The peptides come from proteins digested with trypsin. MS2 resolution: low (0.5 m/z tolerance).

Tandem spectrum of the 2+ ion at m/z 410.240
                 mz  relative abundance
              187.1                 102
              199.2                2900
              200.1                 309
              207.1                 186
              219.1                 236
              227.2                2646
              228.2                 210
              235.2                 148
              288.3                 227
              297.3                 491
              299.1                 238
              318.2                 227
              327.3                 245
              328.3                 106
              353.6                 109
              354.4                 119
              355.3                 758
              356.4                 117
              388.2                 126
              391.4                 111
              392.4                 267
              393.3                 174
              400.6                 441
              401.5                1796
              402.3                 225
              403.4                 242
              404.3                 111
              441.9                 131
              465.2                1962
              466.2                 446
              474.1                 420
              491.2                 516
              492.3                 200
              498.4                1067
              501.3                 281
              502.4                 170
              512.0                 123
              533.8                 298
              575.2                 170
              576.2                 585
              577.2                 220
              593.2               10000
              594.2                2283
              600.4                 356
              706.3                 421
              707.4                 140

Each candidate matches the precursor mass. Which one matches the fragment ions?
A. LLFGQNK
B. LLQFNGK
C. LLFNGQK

Answer B: LLQFNGK.

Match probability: 98%
Annotated peaks: 199.2 is a2 | 227.2 is b2 | 297.3 is y5(2+) | 318.2 is y3 | 327.3 is a3 | 355.3 is b3 | 356.4 is b3+i | 401.5 is parent-H2O(2+) | 465.2 is y4 | 466.2 is y4+i | 576.2 is y5-NH3 | 577.2 is y5-NH3+i | 593.2 is y5 | 594.2 is y5+i | 706.3 is y6 | 707.4 is y6+i